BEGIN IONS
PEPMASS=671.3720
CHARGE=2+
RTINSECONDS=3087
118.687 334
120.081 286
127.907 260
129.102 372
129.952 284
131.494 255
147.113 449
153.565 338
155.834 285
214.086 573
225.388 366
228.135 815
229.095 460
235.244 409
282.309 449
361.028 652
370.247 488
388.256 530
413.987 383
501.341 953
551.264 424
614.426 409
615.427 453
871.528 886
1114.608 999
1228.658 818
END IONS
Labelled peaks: y1 (147.11), y3 (388.26), y4 (501.34), y5 (614.43), y7 (871.53), y9 (1114.61), y10 (1228.66), b2 (228.14), y1-H2O (129.10), y3-H2O (370.25), int. NN (229.10)
Candidate: INNEEQIIQLK
Assignment confidence: near certain
Other possibilities: nothing close
Modified residues: none
Formula: C58H100N16O20
Error: -0.4 ppm
Bond coverage: 7 of 10
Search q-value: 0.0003
Species: Plasmodium berghei
Precursor neutral mass: 1340.729 Da
Residues whose order the peaks leave open: N3-E4, E5-Q6, Q9-L10

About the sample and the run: Sample organism: Plasmodium berghei ANKA. Experimental condition: strain: ANKA. Protein digestion was performed with trypsin. Instrument of acquisition: Orbitrap Fusion Lumos.